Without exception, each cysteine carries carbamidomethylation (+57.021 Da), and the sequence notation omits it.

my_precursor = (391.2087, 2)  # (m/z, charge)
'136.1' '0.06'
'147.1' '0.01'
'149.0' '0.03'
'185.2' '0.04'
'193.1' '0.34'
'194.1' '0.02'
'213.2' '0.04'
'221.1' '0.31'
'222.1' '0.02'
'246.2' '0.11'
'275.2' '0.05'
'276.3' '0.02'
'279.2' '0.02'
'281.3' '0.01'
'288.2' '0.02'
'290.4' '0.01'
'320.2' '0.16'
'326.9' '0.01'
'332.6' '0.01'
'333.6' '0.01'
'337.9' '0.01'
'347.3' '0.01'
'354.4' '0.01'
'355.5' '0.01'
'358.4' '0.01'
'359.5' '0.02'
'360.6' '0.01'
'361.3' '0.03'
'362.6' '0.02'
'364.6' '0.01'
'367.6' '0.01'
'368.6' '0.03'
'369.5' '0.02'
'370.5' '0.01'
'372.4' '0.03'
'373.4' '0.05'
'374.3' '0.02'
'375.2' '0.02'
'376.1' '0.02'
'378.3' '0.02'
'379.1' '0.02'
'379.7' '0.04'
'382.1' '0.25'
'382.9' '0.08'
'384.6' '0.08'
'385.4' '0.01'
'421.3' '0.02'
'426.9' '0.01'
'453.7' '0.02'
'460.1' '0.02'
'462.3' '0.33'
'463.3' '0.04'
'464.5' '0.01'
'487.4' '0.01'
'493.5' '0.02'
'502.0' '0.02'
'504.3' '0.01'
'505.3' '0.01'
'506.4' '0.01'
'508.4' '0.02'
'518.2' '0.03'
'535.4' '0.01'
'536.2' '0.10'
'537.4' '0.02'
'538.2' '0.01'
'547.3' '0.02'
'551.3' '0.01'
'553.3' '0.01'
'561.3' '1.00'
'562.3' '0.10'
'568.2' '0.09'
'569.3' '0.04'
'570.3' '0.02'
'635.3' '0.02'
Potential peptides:
1) GYVTDVK: confident, 99%
PTMs: none
Formula: C35H56N8O12
Precursor mass error: +1.4 ppm
Cleavages seen: 4 of 6
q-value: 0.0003
Assignments:
mz,ion
136.1,Imm-Y
193.1,a2
221.1,b2
246.2,y2
320.2,b3
361.3,y3
382.1,precursor-H2O^2
421.3,b4
462.3,y4
463.3,y4+i
518.2,b5-H2O
536.2,b5
537.4,b5+i
561.3,y5
562.3,y5+i

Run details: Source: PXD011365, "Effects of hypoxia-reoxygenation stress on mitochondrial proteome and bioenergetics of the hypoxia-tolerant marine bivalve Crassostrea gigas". The sample comes from Magallana gigas. Sample conditions: material: gill mitochondria; extract: phosphoprotein-enriched mitochondrial proteins. Proteins were subjected to digestion with trypsin. Fragment tolerance: 0.5 m/z.